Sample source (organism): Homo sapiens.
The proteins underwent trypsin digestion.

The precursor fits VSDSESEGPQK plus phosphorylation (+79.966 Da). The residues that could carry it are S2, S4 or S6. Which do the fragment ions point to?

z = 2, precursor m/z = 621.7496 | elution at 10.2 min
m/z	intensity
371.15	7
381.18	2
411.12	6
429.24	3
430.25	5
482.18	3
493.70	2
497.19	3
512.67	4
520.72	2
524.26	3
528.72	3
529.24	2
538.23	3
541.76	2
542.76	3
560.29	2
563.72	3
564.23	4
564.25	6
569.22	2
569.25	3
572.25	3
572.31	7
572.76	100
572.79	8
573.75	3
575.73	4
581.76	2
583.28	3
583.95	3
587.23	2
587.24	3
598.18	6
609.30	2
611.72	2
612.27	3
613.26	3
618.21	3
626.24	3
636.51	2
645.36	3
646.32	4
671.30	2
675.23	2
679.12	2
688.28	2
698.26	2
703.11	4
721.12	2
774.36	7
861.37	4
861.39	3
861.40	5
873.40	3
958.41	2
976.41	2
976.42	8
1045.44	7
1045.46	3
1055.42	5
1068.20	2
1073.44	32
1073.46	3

site: S2 | peptide: VS[Phospho]DSESEGPQK. y8 at 861.40 and y9 at 976.42 can be matched with the modification on S2, but not with it on S4. Fits S2, not S6: b5 at 598.18, y7 at 774.36 and y9 at 976.42.

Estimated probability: 98%
Explained peaks: 371.15 [b4-98] | 572.76 [precursor-98^2+] | 587.23 [b6-98] | 598.18 [b5] | 774.36 [y7] | 861.40 [y8] | 958.41 [y9-18] | 976.42 [y9] | 1045.44 [y10-98]